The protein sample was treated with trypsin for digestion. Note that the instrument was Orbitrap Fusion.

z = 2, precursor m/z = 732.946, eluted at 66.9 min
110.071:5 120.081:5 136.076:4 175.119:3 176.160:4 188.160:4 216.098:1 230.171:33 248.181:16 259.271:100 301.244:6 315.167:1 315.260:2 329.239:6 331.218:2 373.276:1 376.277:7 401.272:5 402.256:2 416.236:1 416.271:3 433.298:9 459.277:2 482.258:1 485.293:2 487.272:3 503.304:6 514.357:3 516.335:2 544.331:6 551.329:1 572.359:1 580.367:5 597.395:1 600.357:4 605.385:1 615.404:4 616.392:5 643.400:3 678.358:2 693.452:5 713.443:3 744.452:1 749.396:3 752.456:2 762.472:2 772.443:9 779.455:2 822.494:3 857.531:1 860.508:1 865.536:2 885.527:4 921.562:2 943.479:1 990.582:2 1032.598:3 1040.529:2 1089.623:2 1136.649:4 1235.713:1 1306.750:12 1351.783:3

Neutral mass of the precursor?
Using (m/z − 1.00728) × 2, the mass is 1463.877 Da.

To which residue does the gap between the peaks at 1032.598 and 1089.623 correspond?
That is a gap of 57.025, so it matches glycine (G) (residue mass 57.021).

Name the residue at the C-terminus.
K, that is, lysine.

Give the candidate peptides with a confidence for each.
[TMT6plex]-VSQVELFGK[TMT6plex] 99%

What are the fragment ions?
120.081 [imm(F)]; 230.171 [tag ion]; 301.244 [a1]; 315.167 [int. SQV]; 329.239 [b1]; 376.277 [y1]; 416.271 [b2]; 433.298 [y2]; 516.335 [a3]; 544.331 [b3]; 580.367 [y3]; 615.404 [a4]; 643.400 [b4]; 693.452 [y4]; 744.452 [a5]; 772.443 [b5]; 822.494 [y5]; 857.531 [a6]; 885.527 [b6]; 921.562 [y6]; 1032.598 [b7]; 1089.623 [b8]; 1136.649 [y8]

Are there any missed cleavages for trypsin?
None.